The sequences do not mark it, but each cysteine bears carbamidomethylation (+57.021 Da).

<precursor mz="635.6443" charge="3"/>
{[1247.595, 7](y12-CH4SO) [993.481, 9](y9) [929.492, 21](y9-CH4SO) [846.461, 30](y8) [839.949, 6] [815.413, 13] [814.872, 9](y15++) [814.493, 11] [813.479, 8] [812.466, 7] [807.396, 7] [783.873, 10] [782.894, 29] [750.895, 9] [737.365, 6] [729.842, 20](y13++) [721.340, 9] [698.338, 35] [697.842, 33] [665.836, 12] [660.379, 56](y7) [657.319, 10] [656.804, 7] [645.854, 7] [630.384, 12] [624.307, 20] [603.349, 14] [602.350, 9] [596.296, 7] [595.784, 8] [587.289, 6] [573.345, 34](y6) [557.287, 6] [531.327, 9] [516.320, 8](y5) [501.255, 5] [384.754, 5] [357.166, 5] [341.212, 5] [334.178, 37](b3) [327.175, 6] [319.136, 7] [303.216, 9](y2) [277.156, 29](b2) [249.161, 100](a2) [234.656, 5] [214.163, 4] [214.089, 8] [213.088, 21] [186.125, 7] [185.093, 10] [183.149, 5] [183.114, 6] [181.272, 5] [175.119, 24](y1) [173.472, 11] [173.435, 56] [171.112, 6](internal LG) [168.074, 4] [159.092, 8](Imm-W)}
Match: YLGIFGNM[+15.9949]M[+15.9949]WSGGGVKR (secure)
Modified residues: oxidation on M8 and oxidation on M9
Molecular formula: C85H129N23O23S2
Theoretical neutral mass: 1903.9073 Da
Matched intensity: 46%
Bonds covered: 10 of 16
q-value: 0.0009
Precursor neutral mass: 1903.911 Da
Residues whose order the peaks leave open: Y1-L2, F5-M8, G13-V15

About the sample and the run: Sample: Fusobacterium nucleatum subsp. nucleatum ATCC 23726. Recorded for this sample: strain: ATCC 23726. Protease used: trypsin. Tandem mass spectra were obtained on Orbitrap Fusion by means of HCD fragmentation.